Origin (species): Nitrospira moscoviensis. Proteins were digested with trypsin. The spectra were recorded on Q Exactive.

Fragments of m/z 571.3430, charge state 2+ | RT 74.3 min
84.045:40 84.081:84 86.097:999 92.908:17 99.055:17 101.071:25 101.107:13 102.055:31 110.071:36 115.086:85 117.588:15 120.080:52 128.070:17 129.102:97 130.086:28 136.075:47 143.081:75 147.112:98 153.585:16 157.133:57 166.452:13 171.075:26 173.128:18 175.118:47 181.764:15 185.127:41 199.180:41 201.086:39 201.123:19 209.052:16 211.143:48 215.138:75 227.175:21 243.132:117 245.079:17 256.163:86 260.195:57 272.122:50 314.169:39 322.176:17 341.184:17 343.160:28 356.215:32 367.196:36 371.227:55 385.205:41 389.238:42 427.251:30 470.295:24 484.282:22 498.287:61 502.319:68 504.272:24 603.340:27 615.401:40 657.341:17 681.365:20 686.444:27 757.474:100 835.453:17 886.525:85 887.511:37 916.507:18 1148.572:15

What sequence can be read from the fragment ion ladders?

Precursor neutral mass is 1140.671 Da (m/z 571.3430, charge state 2+).

y series | from C-terminus | start H2O + H+ (19.018):
y1 147.112: +128.094 = K
y2 260.195: +113.083 = L/I
y3 389.238: +129.043 = E
y4 502.319: +113.081 = L/I
y5 615.401: +113.082 = L/I
y6 686.444: +71.043 = A
y7 757.474: +71.030 = A
y8 886.525: +129.051 = E
MH+ minus the last y ion: 255.15 = a gap consistent with R + V

In the b series, reading runs from the N-terminus and begins at a proton (1.007):
b2 143.081: +142.074 = perhaps A + A
b3 256.163: +113.082 = L/I
b4 385.205: +129.042 = E

Putting the steps together: {142.074}LEAALLELK. This is not a full sequence. L = Leu or Ile.

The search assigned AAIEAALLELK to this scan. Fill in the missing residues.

AA accounts for the 142.074 gap (calc. 142.074).
Peptide mass: 1140.675 Da (calculated).

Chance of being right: 99%
Fragment ions: 84.045: imm. E-H2O, 84.081: imm. K-NH3, 86.097: imm. L/I, 101.107: imm. K, 102.055: imm. E, 115.086: a2, 129.102: y1-H2O, 130.086: y1-NH3, 143.081: b2, 147.112: y1, 157.133: int(AI-CO), 185.127: int(AI), 199.180: int(LL-CO), 201.086: int(EA), 215.138: int(IE-CO), 227.175: int(LL), 243.132: int(IE), 256.163: b3, 260.195: y2, 272.122: int(EAA), 314.169: int(AIE), 356.215: int(LLE), 367.196: b4-H2O, 371.227: y3-H2O, 385.205: b4, 389.238: y3, 427.251: int(ALLE), 502.319: y4, 615.401: y5, 686.444: y6, 757.474: y7, 886.525: y8